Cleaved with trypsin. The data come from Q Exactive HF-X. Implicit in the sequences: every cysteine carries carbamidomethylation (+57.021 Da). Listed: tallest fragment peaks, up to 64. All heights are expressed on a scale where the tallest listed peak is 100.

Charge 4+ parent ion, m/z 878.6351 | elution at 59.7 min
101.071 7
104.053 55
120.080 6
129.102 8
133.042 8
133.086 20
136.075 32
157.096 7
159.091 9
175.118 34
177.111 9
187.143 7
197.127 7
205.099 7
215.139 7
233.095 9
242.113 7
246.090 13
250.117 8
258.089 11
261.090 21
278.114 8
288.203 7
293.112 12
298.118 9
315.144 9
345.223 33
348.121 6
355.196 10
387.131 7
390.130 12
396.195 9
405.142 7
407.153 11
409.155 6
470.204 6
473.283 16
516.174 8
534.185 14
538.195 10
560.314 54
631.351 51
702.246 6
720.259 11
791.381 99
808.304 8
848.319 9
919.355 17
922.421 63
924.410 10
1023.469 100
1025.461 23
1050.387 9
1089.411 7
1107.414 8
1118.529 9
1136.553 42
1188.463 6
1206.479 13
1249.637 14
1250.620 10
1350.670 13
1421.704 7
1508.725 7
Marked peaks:
| m/z | ion |
|---|---|
| 175.118 | y1 |
| 288.203 | y2 |
| 345.223 | y3 |
| 473.283 | y4 |
| 560.314 | y5 |
| 631.351 | y6 |
| 791.381 | y7 |
| 396.195 | y7^2 |
| 922.421 | y8 |
| 1023.469 | y9 |
| 1136.553 | y10 |
| 1249.637 | y11 |
| 1350.670 | y12 |
| 405.142 | b4 |
| 534.185 | b5 |
| 720.259 | b6 |
| 848.319 | b7 |
| 919.355 | b8 |
| 1050.387 | b9 |
| 1107.414 | b10 |
| 1206.479 | b11 |
| 258.089 | b3-H2O |
| 387.131 | b4-H2O |
| 516.174 | b5-H2O |
| 702.246 | b6-H2O |
| 1089.411 | b10-H2O |
| 129.102 | internal-GV-CO |
| 157.096 | internal-GV |
| 187.143 | internal-TL-CO |
| 197.127 | internal-TL-H2O |
| 205.099 | internal-TM-CO |
| 215.139 | internal-TL |
| 233.095 | internal-TM |
| 246.090 | internal-MN |
| 250.117 | internal-NY-CO |
| 261.090 | internal-ME |
| 278.114 | internal-NY |
| 293.112 | internal-YE |
| 315.144 | internal-WQ |
| 348.121 | internal-SME |
| 390.130 | internal-MEE |
| 407.153 | internal-NYE |
| 409.155 | internal-MNY |
| 538.195 | internal-MNYE |
| 101.071 | Imm-Q |
| 104.053 | Imm-M |
| 133.042 | Imm-C(cam) |
| 136.075 | Imm-Y |
| 159.091 | Imm-W |
Best hit: GSMEEWQAMGVMNYEMESATLLTMCASQGLR (99%)
Mods: only the fixed ones
Monoisotopic mass: 3510.5056 Da
Cleavages seen: 20 of 30
Precursor neutral mass: 3510.511 Da